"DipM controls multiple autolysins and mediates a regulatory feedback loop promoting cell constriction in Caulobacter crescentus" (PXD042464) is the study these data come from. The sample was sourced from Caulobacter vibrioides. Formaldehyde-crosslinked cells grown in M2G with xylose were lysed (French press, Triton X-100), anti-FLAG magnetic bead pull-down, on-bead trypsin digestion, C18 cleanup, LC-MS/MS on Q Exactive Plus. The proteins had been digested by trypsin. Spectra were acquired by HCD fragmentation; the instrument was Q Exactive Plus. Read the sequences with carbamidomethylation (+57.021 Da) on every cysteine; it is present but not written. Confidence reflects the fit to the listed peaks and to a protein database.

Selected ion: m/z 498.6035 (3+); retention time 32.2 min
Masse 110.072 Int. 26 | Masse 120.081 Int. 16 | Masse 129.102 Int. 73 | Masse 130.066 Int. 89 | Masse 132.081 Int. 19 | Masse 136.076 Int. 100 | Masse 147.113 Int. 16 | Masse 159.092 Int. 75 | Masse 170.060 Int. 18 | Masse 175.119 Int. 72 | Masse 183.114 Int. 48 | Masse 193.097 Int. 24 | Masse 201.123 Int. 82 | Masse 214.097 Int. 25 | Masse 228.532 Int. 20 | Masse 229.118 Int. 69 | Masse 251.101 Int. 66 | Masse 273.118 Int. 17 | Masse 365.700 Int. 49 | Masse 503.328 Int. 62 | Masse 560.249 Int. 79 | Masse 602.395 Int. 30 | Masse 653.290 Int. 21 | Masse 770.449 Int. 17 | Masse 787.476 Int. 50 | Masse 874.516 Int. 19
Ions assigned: 136.076 -> immonium Y | 175.119 -> y1 | 201.123 -> a2 | 229.118 -> b2 | 251.101 -> int YS | 273.118 -> int SNA | 503.328 -> y4 | 602.395 -> y5 | 770.449 -> y7-NH3 | 787.476 -> y7 | 874.516 -> y8
Candidate: LDLDYSNAVTVKR (0.99)
Mods: none | Elemental formula: C65H108N18O22 | Calculated monoisotopic mass: 1492.7886 Da | Mass error: +0.1 ppm | Intensity explained: 49% | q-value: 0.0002 | Order not fixed by the main ion series: L1-D2, L3-Y5, N7-A8, T10-K12